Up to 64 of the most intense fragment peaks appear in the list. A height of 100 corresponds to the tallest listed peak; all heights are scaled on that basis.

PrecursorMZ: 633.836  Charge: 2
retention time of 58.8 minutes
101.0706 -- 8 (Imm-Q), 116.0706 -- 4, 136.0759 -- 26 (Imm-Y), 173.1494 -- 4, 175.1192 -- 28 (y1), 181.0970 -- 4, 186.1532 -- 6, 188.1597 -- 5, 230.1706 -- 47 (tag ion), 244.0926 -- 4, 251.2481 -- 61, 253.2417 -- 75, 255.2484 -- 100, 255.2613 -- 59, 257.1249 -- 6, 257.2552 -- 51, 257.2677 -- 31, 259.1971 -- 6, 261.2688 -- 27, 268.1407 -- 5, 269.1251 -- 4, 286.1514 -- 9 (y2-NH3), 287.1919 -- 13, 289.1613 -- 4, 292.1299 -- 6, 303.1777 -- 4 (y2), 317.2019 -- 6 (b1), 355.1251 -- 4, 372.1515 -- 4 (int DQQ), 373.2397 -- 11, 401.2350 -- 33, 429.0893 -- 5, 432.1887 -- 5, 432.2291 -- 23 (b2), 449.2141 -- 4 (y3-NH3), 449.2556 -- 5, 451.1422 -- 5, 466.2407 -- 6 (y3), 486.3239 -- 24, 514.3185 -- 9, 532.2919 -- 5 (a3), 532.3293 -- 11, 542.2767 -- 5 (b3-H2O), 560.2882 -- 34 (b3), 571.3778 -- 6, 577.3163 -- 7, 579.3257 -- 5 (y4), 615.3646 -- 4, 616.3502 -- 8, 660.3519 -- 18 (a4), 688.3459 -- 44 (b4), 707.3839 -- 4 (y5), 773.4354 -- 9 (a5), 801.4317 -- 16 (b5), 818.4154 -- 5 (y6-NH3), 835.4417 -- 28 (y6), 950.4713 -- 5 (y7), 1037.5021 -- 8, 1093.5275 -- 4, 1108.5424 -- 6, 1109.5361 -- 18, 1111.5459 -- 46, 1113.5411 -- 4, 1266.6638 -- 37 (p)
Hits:
1. (+229.16)-SDQQLYQR | 99%
Modifications: a TMT 6/10/11-plex tag on the N-terminus; Molecular formula: C51[13C]4H88N15[15N]O18; Calculated mass: 1265.6567 Da; Matched intensity: 35%; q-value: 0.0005; From protein: 2'-deoxynucleoside 5'-phosphate N-hydrolase 1 (DNPH1, A0A3Q2CQ07); Location: 28-35; Residues the ladder does not order: none

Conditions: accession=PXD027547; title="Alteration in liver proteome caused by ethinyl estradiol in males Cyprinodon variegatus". The sample was sourced from Cyprinodon variegatus. The study asks how the synthetic estrogen ethinyl estradiol changes the liver proteome of adult male sheepshead minnow. Fish were exposed to 100 ng/L ethinyl estradiol or a DMSO solvent control for 7 days. Five pools per treatment, each of three fish, were labelled in one TMT10-plex set and split into 8 fractions. For digestion, trypsin was used. MS instrument: LTQ Orbitrap Elite.